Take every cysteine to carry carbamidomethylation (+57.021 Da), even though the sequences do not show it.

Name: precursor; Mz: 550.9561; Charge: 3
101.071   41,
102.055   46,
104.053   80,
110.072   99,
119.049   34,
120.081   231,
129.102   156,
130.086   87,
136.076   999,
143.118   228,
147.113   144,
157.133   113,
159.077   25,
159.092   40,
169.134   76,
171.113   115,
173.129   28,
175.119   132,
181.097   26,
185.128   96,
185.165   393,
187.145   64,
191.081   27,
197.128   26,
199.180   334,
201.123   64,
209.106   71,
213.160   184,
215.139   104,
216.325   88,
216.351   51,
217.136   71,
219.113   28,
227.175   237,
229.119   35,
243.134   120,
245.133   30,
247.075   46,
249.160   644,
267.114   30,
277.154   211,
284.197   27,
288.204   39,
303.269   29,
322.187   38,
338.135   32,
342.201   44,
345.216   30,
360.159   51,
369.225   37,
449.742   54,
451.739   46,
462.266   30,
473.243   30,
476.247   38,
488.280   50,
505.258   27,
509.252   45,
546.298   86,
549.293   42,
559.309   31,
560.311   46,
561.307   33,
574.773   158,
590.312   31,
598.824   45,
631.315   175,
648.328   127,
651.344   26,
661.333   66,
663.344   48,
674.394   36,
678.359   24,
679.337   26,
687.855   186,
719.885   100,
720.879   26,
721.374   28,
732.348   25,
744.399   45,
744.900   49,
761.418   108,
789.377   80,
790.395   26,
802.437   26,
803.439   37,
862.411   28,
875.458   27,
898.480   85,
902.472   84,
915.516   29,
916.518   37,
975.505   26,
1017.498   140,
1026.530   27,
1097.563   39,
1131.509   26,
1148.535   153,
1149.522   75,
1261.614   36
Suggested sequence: YLLLMDLQDRNEK, probability 99%
Chemical formula: C72H119N19O23S
Theoretical neutral mass: 1649.8447 Da
Intensity explained: 44%
Protein: NADP-dependent malic enzyme (ME1, P48163)
Position in protein: 72-84
Organism: Homo sapiens
Neutral mass: 1649.846 Da
Marked peaks:
101.071  immonium Q
102.055  immonium E
104.053  immonium M
129.102  y1-H2O
130.086  y1-NH3
136.076  immonium Y
147.113  y1
249.160  a2
277.154  b2
360.159  int LMD
451.739  y7^2
473.243  int LLMD
509.252  y8^2
546.298  y4
574.773  y9^2
631.315  y10^2
661.333  y5
687.855  y11^2
744.399  y12^2
744.900  y12^2 13C
789.377  y6
902.472  y7
1017.498  y8
1131.509  y9-NH3
1148.535  y9
1261.614  y10

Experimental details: organism=Homo sapiens. Conditions of this sample: material: brain tissue; clinical group: idiopathic Parkinson's disease. Digest: trypsin. Peptides were fragmented with HCD and the spectra were recorded on Q Exactive HF.